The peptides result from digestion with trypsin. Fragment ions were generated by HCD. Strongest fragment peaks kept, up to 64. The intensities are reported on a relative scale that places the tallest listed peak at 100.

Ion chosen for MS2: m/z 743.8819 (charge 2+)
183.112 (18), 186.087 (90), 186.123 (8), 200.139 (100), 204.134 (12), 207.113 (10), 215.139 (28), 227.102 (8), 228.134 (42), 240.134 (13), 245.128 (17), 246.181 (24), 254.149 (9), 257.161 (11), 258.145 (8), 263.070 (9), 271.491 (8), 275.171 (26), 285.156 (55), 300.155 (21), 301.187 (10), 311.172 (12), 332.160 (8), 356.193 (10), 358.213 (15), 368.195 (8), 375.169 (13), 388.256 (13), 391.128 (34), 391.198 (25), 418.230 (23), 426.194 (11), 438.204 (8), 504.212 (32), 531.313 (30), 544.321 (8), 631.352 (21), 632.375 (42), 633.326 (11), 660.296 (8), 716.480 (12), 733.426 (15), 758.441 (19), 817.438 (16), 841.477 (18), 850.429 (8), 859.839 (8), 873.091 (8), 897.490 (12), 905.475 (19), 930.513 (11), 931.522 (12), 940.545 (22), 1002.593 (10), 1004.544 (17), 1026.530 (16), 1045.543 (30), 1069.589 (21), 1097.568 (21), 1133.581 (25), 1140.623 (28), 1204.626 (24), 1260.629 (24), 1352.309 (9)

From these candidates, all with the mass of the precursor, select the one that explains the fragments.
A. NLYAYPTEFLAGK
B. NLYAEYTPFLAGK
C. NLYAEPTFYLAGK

Choice B (NLYAEYTPFLAGK). Count the b and y ions that match: 5 for A, 7 for B and 5 for C.

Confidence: confident
Peak assignments: y2-H2O = 186.12, a2 = 200.14, y2 = 204.13, b2 = 228.13, y3-H2O = 257.16, y3-NH3 = 258.15, y3 = 275.17, y7-H2O++ = 358.21, y4 = 388.26, b3 = 391.20, y6 = 632.38, y7 = 733.43